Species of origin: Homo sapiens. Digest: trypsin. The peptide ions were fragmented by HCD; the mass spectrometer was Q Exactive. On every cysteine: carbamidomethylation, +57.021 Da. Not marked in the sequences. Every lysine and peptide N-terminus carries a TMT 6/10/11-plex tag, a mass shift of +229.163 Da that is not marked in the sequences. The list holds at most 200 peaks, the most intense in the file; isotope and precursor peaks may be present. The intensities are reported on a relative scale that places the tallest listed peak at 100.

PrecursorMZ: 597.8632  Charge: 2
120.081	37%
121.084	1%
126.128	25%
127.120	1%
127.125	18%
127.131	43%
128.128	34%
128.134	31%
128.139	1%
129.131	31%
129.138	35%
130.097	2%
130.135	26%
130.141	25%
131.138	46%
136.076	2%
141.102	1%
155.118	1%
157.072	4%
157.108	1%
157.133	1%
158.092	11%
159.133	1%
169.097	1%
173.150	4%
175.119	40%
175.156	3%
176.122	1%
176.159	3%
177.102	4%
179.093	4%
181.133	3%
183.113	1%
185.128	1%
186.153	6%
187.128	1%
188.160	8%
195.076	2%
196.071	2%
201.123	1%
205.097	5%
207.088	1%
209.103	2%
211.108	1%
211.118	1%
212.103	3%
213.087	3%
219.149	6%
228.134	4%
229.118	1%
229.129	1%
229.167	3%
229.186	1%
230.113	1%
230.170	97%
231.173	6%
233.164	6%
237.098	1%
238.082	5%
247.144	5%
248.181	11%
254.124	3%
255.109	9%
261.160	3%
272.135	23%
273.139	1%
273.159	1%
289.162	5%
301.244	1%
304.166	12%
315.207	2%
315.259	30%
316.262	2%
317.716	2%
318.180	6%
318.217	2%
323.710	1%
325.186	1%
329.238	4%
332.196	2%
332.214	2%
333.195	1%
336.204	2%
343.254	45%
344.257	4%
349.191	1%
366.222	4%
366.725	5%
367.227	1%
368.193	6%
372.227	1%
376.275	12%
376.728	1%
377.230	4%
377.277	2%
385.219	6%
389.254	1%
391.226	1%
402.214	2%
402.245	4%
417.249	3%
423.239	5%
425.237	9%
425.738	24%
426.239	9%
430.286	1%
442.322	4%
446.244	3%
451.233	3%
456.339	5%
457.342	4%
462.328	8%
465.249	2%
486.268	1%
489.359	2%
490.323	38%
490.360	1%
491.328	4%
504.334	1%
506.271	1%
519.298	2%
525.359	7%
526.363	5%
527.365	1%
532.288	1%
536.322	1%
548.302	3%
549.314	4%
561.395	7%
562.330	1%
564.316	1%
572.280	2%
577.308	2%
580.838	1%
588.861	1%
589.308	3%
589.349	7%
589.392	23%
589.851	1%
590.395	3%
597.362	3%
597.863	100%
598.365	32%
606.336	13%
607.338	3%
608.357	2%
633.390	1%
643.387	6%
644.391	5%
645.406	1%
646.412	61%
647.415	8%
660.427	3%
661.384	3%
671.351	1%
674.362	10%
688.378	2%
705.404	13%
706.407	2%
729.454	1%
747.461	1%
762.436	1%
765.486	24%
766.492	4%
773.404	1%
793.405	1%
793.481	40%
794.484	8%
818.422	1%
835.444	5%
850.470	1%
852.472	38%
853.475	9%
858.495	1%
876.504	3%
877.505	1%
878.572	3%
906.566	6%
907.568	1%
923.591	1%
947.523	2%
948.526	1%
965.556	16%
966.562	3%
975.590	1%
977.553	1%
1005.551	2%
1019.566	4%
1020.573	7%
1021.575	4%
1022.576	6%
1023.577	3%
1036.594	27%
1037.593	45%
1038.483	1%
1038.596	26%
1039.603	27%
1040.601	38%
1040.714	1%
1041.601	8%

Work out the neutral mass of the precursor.
The expression (m/z − 1.00728) × 2 evaluates to 1193.712 Da.

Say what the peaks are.
y1 +R 175.119; y2 +N 289.162; y3 +L 402.245; y4 +F 549.314; y5 +G 606.336; y6 +V 705.404; y7 +F 852.472; b1 +L 343.254; b2 +F 490.323; b3 +V 589.392; b4 +G 646.412; b5 +F 793.481; b6 +L 906.566; y1-H2O 157.108; y1-NH3 158.092; y2-NH3 272.135; y3-NH3 385.219; y4-NH3 532.288; y5-NH3 589.308; y6-NH3 688.378; y7-NH3 835.444; a1 315.259; a2 462.328; a3 561.395; a5 765.486; a6 878.572; prec-H2O²⁺ 588.861; prec-NH3²⁺ 589.349; prec²⁺ 597.863; int(GF-CO) 177.102; int(GF) 205.097; int(FV-CO) 219.149; int(LN) 228.134; int(FL-CO) 233.164; int(FV) 247.144; int(FL) 261.160; int(FVG) 304.166; int(GFL) 318.180; int(VGFL) 417.249; int(FVGF) 451.233; immonium F 120.081; tag ion 230.170; reporter ion 126.128; reporter ion 127.120; reporter ion 127.125; reporter ion 127.131; reporter ion 128.128; reporter ion 128.134; reporter ion 128.139; reporter ion 129.131; reporter ion 129.138; reporter ion 130.135; reporter ion 130.141; reporter ion 131.138; immonium F isotope 121.084; y1 isotope 176.122; tag ion isotope 231.173; y2-NH3 isotope 273.139; a1 isotope 316.262; b1 isotope 344.257; b2 isotope 491.328; prec-NH3²⁺ isotope 589.851; b3 isotope 590.395; prec²⁺ isotope 598.365; y5 isotope 607.338; b4 isotope 647.415; y6 isotope 706.407; a5 isotope 766.492; b5 isotope 794.484; y7 isotope 853.475; b6 isotope 907.568

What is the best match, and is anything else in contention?
1. LFVGFLNR	almost certain, 99%

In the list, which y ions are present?
y1, y2, y3, y4, y5, y6 and y7.

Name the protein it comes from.
Sphingomyelin phosphodiesterase 4 (SMPD4, Q9NXE4), residues 483 to 490.

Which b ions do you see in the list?
b1, b2, b3, b4, b5 and b6.

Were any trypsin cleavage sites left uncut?
No missed sites.